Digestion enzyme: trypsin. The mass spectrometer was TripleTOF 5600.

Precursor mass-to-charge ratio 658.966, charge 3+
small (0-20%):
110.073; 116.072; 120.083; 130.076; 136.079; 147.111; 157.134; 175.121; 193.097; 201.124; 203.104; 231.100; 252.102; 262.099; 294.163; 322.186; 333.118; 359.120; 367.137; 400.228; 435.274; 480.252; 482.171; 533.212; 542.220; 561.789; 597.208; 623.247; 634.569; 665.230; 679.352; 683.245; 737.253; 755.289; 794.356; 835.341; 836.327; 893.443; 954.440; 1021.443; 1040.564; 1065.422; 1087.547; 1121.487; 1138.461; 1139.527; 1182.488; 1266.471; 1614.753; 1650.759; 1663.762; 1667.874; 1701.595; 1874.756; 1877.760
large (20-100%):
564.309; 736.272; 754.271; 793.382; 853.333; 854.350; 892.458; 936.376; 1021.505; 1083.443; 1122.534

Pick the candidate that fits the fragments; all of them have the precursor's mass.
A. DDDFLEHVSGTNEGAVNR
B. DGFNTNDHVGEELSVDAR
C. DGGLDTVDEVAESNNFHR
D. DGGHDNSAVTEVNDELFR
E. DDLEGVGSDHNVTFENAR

D: DGGHDNSAVTEVNDELFR.

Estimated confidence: 99%
What each peak is:
- y(1) +R, 175.12
- y(2) +F, 322.19
- y(3) +L, 435.27
- y(4) +E, 564.31
- y(5) +D, 679.35
- y(6) +N, 793.38
- y(7) +V, 892.46
- y(8) +E, 1021.51
- y(9) +T, 1122.53
- b(4), 367.14
- b(5) +D, 482.17
- b(7) +NS, 683.25
- b(8) +A, 754.27
- b(9) +V, 853.33
- b(11) +TE, 1083.44
- b(11)^2+, 542.22
- b(12) +V, 1182.49
- b(7)-18, 665.23
- b(7)-18^2+, 333.12
- b(8)-18, 736.27
- b(8)-17, 737.25
- b(9)-18, 835.34
- b(9)-17, 836.33
- b(10)-18, 936.38
- b(11)-18, 1065.42
- b(11)-18^2+, 533.21
- internal VT, 201.12
- internal TE-28, 203.10
- internal TE, 231.10
- internal NDE, 359.12
- imm. H, 110.07
- imm. F, 120.08